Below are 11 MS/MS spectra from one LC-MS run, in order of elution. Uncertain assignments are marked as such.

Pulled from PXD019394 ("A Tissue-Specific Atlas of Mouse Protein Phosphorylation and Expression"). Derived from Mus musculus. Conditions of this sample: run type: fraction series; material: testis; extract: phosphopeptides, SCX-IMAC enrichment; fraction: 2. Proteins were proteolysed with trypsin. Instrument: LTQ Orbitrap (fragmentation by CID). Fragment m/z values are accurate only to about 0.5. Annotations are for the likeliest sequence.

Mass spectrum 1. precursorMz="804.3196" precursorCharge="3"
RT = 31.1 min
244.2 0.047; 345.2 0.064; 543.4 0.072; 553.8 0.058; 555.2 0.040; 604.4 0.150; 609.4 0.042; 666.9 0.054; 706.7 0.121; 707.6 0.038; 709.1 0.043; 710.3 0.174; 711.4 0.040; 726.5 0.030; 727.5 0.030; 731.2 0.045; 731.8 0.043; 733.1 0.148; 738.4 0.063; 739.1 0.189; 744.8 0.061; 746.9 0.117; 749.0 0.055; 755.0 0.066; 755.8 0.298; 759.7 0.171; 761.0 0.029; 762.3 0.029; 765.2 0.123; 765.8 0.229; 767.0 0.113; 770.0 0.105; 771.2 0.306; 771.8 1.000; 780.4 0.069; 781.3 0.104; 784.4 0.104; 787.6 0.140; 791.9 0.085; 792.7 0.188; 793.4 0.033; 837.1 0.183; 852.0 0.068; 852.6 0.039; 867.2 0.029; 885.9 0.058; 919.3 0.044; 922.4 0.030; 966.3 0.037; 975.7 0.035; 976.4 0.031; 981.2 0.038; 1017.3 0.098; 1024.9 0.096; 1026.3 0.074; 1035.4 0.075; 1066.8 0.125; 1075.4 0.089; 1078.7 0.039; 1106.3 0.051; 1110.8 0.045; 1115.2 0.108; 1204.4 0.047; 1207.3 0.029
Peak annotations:
y_2 +PK 244.2
y_3 +T 345.2
y_5 +PT 543.4
y_6 +S[Phospho] 710.3
y_7 +A 781.3
y_11++ 604.4
b_6 738.4
b_9 +VAS[Phospho] 1075.4
b_10 +E 1204.4
b_13++ +PEE 780.4
b_10-H3PO4 1106.3
b_10-H3PO4++ 553.8
b_12-H3PO4++ 666.9
b_12-H2O++ 706.7
b_13-H3PO4++ 731.2
b_16-H3PO4++ 885.9
b_18-H2O++ 1024.9
b_19-H3PO4++ 1035.4
y_14-H3PO4++ or b_7-H3PO4 739.1
precursor-H3PO4+++ 771.8
y_6 isotope 711.4
ID: SS[Phospho]PKEEVAS[Phospho]EPEEAAS[Phospho]PTTPK - leaning, 65% / S[Phospho]SPKEEVAS[Phospho]EPEEAAS[Phospho]PTTPK - doubtful, 20% / S[Phospho]S[Phospho]PKEEVASEPEEAAS[Phospho]PTTPK - doubtful, 10%
These differ only in where the modification sits.

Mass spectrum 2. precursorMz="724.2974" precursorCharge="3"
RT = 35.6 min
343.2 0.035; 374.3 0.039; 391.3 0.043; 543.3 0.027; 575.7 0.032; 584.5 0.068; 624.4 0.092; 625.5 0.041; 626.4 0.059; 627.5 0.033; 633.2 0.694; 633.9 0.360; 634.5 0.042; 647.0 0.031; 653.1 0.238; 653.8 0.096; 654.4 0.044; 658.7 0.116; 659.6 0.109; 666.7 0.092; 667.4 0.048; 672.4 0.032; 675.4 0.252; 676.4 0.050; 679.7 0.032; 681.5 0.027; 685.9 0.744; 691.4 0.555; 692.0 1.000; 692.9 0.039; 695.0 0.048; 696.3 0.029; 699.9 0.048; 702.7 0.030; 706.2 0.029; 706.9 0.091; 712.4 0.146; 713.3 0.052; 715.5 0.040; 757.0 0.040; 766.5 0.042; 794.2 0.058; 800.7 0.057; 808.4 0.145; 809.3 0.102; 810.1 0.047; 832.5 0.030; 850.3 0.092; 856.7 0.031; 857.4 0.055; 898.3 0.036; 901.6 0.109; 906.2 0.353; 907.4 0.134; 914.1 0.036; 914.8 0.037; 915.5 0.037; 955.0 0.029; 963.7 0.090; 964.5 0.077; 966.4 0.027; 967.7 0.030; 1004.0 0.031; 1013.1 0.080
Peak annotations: nothing assigned
ID: unidentified

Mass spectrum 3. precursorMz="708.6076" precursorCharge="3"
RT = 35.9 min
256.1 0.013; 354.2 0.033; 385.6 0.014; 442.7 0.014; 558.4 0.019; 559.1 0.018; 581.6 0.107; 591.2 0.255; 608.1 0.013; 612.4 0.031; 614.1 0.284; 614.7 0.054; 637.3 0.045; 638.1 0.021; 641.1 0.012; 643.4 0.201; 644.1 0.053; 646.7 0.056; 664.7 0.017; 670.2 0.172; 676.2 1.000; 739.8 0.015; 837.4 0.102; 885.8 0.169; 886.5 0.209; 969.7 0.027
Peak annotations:
y_14++ 837.4
y_15++ +P 885.8
y_15+++ 591.2
y_16++ +S[Phospho] 969.7
y_16+++ 646.7
b_3 +DAS[Phospho] 354.2
y_16-H3PO4+++ 614.1
b_3-H3PO4 256.1
precursor-H3PO4+++ 676.2
ID: DAS[Phospho]PPGS[Phospho]EPEIDRSS[Phospho]AIR - tentative, 45% / DAS[Phospho]PPGS[Phospho]EPEIDRS[Phospho]SAIR - tentative, 40% / other - doubtful, 15%
These differ only in where the modification sits.

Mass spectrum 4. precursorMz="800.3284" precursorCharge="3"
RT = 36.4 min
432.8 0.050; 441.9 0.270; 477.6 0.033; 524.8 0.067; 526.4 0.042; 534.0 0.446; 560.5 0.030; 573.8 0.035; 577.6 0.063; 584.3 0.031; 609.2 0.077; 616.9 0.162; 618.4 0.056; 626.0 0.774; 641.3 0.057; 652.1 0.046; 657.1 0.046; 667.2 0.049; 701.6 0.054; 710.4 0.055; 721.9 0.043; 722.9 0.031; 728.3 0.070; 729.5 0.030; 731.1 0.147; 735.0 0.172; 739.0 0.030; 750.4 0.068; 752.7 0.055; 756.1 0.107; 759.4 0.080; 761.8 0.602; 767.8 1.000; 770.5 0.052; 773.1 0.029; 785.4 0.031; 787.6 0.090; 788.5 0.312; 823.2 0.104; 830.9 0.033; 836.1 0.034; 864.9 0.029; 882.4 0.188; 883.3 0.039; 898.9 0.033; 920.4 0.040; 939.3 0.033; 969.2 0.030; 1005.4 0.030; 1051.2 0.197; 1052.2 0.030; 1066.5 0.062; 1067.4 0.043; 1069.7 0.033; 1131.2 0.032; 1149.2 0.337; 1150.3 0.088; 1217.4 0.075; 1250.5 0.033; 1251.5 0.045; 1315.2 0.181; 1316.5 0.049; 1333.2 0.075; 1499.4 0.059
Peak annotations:
y_6 584.3
y_7 +G 641.3
y_8 +S 728.3
y_9 +G 785.4
y_10 +P 882.4
y_10++ 441.9
y_12 +PS 1066.5
y_12++ 534.0
y_14 +PS 1250.5
y_14++ 626.0
y_16++ +PL 731.1
y_18++ +PS 823.2
b_7 939.3
b_9 +PL 1149.2
y_14-H2O++ 616.9
b_5-H3PO4 657.1
b_9-H3PO4 1051.2
b_9-H2O 1131.2
b_9-H3PO4++ 526.4
b_11-H2O 1315.2
b_11-H3PO4++ 618.4
b_13-H2O 1499.4
b_15-H3PO4++ 787.6
b_16-H3PO4++ 830.9
precursor-H3PO4+++ 767.8
y_8 isotope 729.5
y_10 isotope 883.3
b_9-H3PO4 isotope 1052.2
b_9 isotope 1150.3
ID: S[Phospho]RS[Phospho]PS[Phospho]PSPLPSPSPGSGPSAGPR - tentative, 45% / SRS[Phospho]PS[Phospho]PS[Phospho]PLPSPSPGSGPSAGPR - doubtful, 30% / S[Phospho]RS[Phospho]PSPS[Phospho]PLPSPSPGSGPSAGPR - doubtful, 10% / S[Phospho]RSPS[Phospho]PS[Phospho]PLPSPSPGSGPSAGPR - doubtful, 5%
These differ only in where the modification sits.

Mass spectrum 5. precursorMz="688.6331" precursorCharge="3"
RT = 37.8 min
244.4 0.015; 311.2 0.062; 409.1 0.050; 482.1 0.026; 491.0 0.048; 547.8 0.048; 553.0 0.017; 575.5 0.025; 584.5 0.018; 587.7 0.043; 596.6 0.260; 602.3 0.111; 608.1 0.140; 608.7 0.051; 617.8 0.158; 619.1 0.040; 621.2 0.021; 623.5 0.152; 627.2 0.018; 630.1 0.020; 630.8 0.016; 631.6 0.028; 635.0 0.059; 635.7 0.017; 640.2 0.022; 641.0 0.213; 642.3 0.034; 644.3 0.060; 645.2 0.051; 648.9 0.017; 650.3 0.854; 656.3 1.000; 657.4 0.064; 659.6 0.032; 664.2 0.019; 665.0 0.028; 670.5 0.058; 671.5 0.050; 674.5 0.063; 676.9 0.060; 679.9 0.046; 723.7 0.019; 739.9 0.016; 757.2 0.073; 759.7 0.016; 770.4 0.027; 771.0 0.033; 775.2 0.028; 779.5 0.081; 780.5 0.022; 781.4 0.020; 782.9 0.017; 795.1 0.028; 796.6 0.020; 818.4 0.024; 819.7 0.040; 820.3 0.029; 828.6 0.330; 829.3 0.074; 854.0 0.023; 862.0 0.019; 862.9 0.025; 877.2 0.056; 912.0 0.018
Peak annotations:
y_11++ 596.6
y_12++ +S[Phospho] 679.9
y_15++ +PLS 828.6
y_17+++ +PS[Phospho] 641.0
b_4 409.1
b_6 +PL 619.1
y_13-H3PO4++ 674.5
y_15-H3PO4++ 779.5
y_16-H3PO4++ 862.9
b_4-H3PO4 311.2
y_16-H2O+++ or b_6-NH3 602.3
b_7-H3PO4 or y_17-H3PO4+++ 608.1
precursor-H3PO4+++ 656.3
ID: SGPS[Phospho]PLSS[Phospho]PNGKLTVAS[Phospho]PK - leaning, 70% / SGPS[Phospho]PLSS[Phospho]PNGKLT[Phospho]VASPK - doubtful, 20% / S[Phospho]GPSPLSS[Phospho]PNGKLTVAS[Phospho]PK - doubtful, 5%
These differ only in where the modification sits.

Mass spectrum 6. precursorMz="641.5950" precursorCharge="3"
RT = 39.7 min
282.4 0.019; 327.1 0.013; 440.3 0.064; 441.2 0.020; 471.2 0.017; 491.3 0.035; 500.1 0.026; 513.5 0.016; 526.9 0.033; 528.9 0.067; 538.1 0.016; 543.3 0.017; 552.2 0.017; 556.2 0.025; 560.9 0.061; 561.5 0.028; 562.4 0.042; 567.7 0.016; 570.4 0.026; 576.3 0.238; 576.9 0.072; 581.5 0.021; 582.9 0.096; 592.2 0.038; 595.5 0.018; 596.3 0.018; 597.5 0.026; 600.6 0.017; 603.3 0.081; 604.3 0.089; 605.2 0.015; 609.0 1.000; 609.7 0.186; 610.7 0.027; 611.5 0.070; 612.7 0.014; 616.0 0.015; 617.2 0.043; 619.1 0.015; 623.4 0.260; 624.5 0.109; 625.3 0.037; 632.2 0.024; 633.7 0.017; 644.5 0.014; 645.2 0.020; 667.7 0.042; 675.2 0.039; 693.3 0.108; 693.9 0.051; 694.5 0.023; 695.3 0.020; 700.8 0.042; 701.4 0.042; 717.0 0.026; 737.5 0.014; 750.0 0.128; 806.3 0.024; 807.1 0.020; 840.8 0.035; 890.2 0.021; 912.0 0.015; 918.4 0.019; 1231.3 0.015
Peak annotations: nothing assigned
ID: no peptide assigned

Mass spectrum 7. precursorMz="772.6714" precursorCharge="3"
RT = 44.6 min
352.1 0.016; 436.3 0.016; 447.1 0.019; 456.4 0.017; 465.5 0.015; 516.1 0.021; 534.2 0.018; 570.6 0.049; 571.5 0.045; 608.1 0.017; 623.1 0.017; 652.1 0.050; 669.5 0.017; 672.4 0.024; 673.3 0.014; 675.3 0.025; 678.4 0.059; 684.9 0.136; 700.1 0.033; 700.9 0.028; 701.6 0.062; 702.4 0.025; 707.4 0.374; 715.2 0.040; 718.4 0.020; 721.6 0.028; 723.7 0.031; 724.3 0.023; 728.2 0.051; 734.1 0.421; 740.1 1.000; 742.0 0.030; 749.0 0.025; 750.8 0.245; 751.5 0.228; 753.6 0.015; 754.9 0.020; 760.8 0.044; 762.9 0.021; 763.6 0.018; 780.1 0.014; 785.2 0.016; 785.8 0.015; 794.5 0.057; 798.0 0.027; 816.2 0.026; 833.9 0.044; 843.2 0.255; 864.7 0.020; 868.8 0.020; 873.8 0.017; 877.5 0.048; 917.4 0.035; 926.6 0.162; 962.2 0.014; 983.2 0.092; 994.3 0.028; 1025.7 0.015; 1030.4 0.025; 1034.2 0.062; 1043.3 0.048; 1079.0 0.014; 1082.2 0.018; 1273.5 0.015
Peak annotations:
y_6 672.4
y_10++ 570.6
y_13++ +PPS[Phospho] 750.8
y_15++ +PS 843.2
y_16++ +S[Phospho] 926.6
y_17++ +L 983.2
y_18+++ +S 684.9
b_7 816.2
y_16-H3PO4++ 877.5
precursor-H3PO4+++ 740.1
ID: S[Phospho]PSLS[Phospho]PSPPS[Phospho]PIEKTPLGER - leaning, 70% / S[Phospho]PSLSPS[Phospho]PPS[Phospho]PIEKTPLGER - doubtful, 5% / SPS[Phospho]LS[Phospho]PSPPS[Phospho]PIEKTPLGER - doubtful, 5% / other - doubtful, 20%
These differ only in where the modification sits.

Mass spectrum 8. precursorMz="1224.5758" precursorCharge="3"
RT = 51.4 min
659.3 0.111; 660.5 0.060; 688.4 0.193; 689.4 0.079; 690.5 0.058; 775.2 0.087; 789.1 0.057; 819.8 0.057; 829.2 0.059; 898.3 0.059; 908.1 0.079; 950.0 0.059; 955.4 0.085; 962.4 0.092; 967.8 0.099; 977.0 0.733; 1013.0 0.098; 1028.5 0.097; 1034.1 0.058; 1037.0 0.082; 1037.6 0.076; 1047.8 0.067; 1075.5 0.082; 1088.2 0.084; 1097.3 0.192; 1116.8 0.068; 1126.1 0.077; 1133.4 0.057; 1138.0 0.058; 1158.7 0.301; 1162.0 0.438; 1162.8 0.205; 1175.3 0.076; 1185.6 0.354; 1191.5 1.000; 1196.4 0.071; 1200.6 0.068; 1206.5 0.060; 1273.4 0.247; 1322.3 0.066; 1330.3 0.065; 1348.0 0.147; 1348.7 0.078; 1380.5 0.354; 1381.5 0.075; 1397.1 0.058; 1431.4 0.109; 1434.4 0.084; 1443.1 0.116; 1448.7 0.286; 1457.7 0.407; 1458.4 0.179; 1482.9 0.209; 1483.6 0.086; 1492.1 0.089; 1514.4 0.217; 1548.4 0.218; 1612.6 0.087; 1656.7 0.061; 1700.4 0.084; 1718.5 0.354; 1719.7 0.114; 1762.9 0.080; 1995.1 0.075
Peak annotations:
y_6 688.4
y_7 +T 789.1
y_10 +PAA 1028.5
y_12 +PA 1196.4
y_14 +PS 1380.5
y_16 +PA 1548.4
y_19++ +PC[Carbamidomethyl]F 977.0
y_23++ 1162.0
y_30++ 1457.7
y_31++ +L 1514.4
y_33++ +PV 1612.6
y_33+++ 1075.5
b_10 1133.4
b_17 1718.5
b_26++ 1322.3
b_30++ 1492.1
b_35++ 1762.9
y_15-NH3 1434.4
y_19-H2O++ 967.8
y_30-H2O++ 1448.7
b_6-H3PO4 659.3
b_9-H3PO4 898.3
b_13-H2O 1330.3
b_20-H3PO4++ 1013.0
b_22-H3PO4++ 1097.3
b_23-H2O++ 1185.6
b_26-H3PO4++ 1273.4
b_28-H2O++ 1397.1
b_30-H3PO4++ 1443.1
precursor-H3PO4+++ 1191.5
b_6-H3PO4 isotope 660.5
y_6 isotope 689.4
y_14 isotope 1381.5
ID: S[Phospho]LS[Phospho]PVLPAAHGSAPASDPC[Carbamidomethyl]FPAPSPAPAATPPEAFK picked at isotope +1 - fairly confident, 90%
Monoisotopic mass: 3669.6616 Da; Cleavages seen: 13 of 35; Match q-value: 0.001; Residues the ladder does not order: S1-S3, P4-V5, P7-H10, G11-A13, P14-D17, P18-F20, P21-A22, P23-S24, P25-A26, P27-A29, P31-F35

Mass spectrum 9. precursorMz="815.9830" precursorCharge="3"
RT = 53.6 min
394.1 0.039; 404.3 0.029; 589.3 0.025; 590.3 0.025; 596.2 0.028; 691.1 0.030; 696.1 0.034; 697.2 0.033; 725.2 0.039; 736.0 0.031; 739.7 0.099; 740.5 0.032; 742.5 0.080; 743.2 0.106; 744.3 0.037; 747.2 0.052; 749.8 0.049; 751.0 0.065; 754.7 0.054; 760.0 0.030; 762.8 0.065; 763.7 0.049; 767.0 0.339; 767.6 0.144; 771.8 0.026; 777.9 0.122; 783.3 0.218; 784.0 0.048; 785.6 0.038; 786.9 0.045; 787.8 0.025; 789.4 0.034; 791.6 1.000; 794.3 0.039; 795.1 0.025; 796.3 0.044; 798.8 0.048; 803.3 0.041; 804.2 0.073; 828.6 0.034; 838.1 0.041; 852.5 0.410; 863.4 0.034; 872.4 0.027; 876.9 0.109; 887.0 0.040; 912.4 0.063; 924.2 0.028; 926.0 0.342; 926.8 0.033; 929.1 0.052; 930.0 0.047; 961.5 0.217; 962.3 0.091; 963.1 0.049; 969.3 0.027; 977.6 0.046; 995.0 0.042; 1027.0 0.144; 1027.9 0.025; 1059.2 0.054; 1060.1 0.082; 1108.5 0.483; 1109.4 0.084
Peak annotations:
y_4 404.3
y_14++ 852.5
y_15++ +F 926.0
y_16++ +A 961.5
y_17++ +M 1027.0
y_18++ +Y 1108.5
b_3 +TEY 394.1
b_5 +MA 596.2
b_6 +F 743.2
y_15-H3PO4++ 876.9
b_13-H3PO4++ 789.4
y_12++ or y_18+++ 739.7
precursor-H3PO4+++ 783.3
b_6 isotope 744.3
ID: TEYMAFPKPFES[Phospho]S[Phospho]S[Phospho]SLGAEK - doubtful, 30% / TEYMAFPKPFES[Phospho]S[Phospho]SS[Phospho]LGAEK - doubtful, 30% / TEYMAFPKPFES[Phospho]SS[Phospho]S[Phospho]LGAEK - doubtful, 20% / TEYMAFPKPFESS[Phospho]S[Phospho]S[Phospho]LGAEK - doubtful, 15%
These differ only in where the modification sits.

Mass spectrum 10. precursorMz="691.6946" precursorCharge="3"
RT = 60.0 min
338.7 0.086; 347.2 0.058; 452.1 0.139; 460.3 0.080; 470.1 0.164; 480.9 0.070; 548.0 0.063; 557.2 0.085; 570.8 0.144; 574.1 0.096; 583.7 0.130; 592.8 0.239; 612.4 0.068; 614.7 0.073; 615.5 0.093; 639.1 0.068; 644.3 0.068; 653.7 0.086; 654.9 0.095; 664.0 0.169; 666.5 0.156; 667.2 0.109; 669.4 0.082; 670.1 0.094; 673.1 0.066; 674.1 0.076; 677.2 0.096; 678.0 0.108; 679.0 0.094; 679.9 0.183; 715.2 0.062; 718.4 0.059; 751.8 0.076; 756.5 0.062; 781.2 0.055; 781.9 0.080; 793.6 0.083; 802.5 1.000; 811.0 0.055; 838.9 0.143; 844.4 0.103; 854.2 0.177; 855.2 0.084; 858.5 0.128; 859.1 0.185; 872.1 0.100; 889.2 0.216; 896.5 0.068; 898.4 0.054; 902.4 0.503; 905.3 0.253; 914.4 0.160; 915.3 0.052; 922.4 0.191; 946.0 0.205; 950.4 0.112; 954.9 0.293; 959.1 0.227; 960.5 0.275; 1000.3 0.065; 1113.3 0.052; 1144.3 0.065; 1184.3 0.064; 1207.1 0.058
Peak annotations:
y_3 +TVK 347.2
y_4 +L 460.3
y_6 +EE 718.4
y_8 +GN 889.2
y_9 +A 960.5
y_9++ 480.9
y_11 +AL 1144.3
y_14++ +DEN 751.8
y_15++ +T 802.5
y_16++ +L 859.1
y_17++ +S 902.4
y_18++ +I 959.1
b_4 470.1
b_9 1000.3
b_10 +L 1113.3
b_10++ 557.2
b_11 +A 1184.3
b_11++ 592.8
b_17++ 914.4
b_4-H2O 452.1
b_11-H2O++ 583.7
b_17-H2O++ 905.3
b_18-H2O++ 954.9
ID: [Carbamyl]-LISLTDENALAGNEELTVK - leaning, 75% / other - doubtful, 25%

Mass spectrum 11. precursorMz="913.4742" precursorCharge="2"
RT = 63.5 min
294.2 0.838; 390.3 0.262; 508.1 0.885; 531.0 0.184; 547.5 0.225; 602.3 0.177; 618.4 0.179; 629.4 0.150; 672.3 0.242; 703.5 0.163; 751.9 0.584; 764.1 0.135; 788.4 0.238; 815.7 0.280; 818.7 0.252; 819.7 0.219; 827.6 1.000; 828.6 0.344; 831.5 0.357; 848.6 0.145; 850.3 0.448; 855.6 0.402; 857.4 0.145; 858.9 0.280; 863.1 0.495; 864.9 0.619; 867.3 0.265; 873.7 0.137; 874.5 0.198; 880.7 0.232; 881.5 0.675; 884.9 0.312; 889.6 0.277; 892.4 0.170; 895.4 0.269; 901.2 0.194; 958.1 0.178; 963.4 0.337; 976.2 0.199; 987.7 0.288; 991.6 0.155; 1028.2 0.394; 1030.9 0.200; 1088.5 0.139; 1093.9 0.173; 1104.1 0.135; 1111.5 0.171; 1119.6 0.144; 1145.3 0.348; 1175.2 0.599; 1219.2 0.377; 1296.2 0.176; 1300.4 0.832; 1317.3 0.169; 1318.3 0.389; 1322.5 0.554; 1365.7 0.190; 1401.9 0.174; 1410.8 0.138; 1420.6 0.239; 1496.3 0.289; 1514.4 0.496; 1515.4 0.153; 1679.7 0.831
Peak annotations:
y_2 +FK 294.2
y_4 +TL 508.1
y_7 +QTL 850.3
y_8 +L 963.4
y_10 +GV 1119.6
y_15++ 827.6
b_7 764.1
b_8 +V 863.1
b_9 +L 976.2
b_12 +QTL 1318.3
b_15 +TLF 1679.7
b_12-H2O 1300.4
ID: [Carbamyl]-ETAC[Carbamidomethyl]TTGVLQTLTLFK - fairly confident, 90%
Monoisotopic mass: 1824.9292 Da; Cleavages seen: 8 of 15; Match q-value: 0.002; Residues the ladder does not order: T2-T6, Q10-L12, T13-L14